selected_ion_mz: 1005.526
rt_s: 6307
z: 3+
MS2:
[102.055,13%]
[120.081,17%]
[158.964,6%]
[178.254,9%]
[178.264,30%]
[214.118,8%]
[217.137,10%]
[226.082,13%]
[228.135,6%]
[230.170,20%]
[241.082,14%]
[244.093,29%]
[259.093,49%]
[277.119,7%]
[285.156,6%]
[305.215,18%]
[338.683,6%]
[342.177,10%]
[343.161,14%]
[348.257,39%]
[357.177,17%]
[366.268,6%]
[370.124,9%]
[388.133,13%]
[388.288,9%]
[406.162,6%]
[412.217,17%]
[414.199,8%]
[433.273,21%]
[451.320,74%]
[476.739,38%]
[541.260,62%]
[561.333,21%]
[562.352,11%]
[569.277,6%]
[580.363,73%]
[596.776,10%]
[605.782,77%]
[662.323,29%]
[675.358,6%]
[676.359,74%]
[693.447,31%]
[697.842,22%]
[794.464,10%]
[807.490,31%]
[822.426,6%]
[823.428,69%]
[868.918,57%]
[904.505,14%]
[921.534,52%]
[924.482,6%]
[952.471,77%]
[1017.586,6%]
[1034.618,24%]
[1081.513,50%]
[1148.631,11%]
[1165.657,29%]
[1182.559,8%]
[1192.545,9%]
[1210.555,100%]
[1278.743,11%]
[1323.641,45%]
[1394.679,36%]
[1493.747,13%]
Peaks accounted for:
* 102.055 = imm. E
* 120.081 = imm. F
* 214.118 = int VN
* 228.135 = int LN
* 241.082 = int EE-H2O
* 244.093 = int QD
* 259.093 = int EE
* 277.119 = int FE
* 285.156 = int AVN
* 305.215 = cleaved tag
* 342.177 = int LNN
* 343.161 = int VNE
* 357.177 = int NEI
* 370.124 = int EEE-H2O
* 388.133 = int EEE
* 406.162 = int FEE
* 414.199 = int AVNE
* 433.273 = b1
* 451.320 = y1
* 561.333 = b2
* 562.352 = y2-H2O
* 580.363 = y2
* 676.359 = b3
* 693.447 = y3
* 807.490 = y4
* 823.428 = b4
* 904.505 = y5-NH3
* 921.534 = y5
* 924.482 = a5
* 952.471 = b5
* 1017.586 = y6-NH3
* 1034.618 = y6
* 1081.513 = b6
* 1148.631 = y7-NH3
* 1165.657 = y7
* 1182.559 = a7
* 1192.545 = b7-H2O
* 1210.555 = b7
* 1278.743 = y8
* 1323.641 = b8
* 1394.679 = b9
* 1493.747 = b10
Shortlist:
- (+304.21)-QQDFEEELAVNEIMLNNLEK(+304.21), 99%
Formula: C119[13C]14H214N28[15N]4O44S; Cleavages seen: 18 of 19; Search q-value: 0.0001; Taxon: Mus musculus

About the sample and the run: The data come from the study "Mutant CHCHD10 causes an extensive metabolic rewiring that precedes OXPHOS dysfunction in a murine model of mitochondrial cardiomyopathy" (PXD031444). The specimen is from Mus musculus. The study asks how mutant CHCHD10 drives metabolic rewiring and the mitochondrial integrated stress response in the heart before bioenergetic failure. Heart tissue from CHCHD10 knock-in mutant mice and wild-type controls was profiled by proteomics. Protease for the digest: trypsin. Instrument: Orbitrap Fusion Lumos (fragmentation by HCD).